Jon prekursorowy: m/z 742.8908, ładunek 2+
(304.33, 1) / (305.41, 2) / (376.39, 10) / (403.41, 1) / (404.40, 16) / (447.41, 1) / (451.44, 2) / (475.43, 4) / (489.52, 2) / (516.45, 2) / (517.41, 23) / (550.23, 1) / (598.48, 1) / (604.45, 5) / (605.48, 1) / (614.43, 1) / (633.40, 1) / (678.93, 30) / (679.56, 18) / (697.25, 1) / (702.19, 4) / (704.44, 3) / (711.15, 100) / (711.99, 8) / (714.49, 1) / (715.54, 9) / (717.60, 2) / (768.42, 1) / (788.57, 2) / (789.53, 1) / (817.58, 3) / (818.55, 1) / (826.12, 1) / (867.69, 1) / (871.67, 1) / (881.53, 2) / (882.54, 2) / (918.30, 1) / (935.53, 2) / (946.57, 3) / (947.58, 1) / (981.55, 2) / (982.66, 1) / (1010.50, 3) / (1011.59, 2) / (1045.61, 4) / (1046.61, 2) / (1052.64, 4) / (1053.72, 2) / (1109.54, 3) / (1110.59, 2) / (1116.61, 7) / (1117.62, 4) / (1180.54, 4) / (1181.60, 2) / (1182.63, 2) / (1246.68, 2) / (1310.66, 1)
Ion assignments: y8 (1010.50) | y9 +V (1109.54) | b1 +[iTRAQ8plex]-A (376.39) | b2 +V (475.43) | b3 +E (604.45) | b4 +L (717.60) | b5 +A (788.57) | b3+i (605.48) | b5+i (789.53) | y8+i (1011.59) | y9+i (1110.59)
Peptide call: [iTRAQ8plex]-AVELAM[Oxidation]IM[Oxidation]DR [90%]
Modifications: an iTRAQ 8-plex tag on the N-terminus, oxidation on M6 and oxidation on M8
Calculated mass: 1483.7681 Da
Error: -0.7 ppm
Explained intensity: 11%
Precursor neutral mass: 1483.767 Da

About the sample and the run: Sample organism: Rattus rattus. Enzyme used for proteolysis: trypsin. Acquisition details: instrument LTQ Orbitrap Velos, fragmentation CID. Fragment masses are of low resolution, good to about 0.5 m/z.